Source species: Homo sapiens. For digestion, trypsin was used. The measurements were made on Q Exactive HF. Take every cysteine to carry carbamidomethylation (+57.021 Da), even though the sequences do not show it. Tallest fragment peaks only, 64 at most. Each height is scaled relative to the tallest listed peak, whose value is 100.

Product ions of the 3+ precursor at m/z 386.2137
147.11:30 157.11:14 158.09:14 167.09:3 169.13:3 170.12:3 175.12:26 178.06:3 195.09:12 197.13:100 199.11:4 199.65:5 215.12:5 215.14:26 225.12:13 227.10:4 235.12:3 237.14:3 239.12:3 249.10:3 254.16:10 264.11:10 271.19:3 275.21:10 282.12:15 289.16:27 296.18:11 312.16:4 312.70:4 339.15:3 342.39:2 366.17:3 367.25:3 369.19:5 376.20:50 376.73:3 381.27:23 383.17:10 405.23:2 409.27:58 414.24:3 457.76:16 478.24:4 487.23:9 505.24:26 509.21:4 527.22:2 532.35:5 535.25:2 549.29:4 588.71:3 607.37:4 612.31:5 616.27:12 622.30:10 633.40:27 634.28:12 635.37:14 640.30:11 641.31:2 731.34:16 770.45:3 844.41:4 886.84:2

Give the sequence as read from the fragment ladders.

The 3+ precursor at m/z 386.2137 corresponds to a neutral mass of 1155.619 Da.

y ladder, starting at 19.018 for water plus a proton, read from the C-terminus:
y1 175.12: +156.10 = R
y? 289.16: +114.04 = a mass that would fit N, or G + G
y? 376.20: +87.04 = S
y? 505.24: +129.04 = E
y? 634.28: +129.04 = E
y? 731.34: +97.06 = P
y? 844.41: +113.07 = L/I
From the end of the y ladder to the whole peptide (MH+): 312.22 = a mass that would fit R + R

That gives <gap 312.22>LPEES<gap 114.04>R; these steps do not settle the rest. L = Leu or Ile.

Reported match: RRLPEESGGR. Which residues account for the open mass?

Gap 312.22 -> RR (312.202)
Gap 114.04 -> GG (114.043)
Whole peptide: calculated 1155.611 Da, measured 1155.619.

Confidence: 90%
What each peak is:
157.11: b(2)^2+
158.09: y(1)-NH3
175.12: y(1)
199.11: int PE-CO
215.12: y(2)-NH3
227.10: int PE
289.16: y(3)
296.18: b(2)-NH3
366.17: y(7)^2+
367.25: int RLP
376.20: y(4)
409.27: b(3)-NH3
487.23: y(5)-H2O
505.24: y(5)
616.27: y(6)-H2O
634.28: y(6)
635.37: b(5)-NH3
731.34: y(7)
844.41: y(8)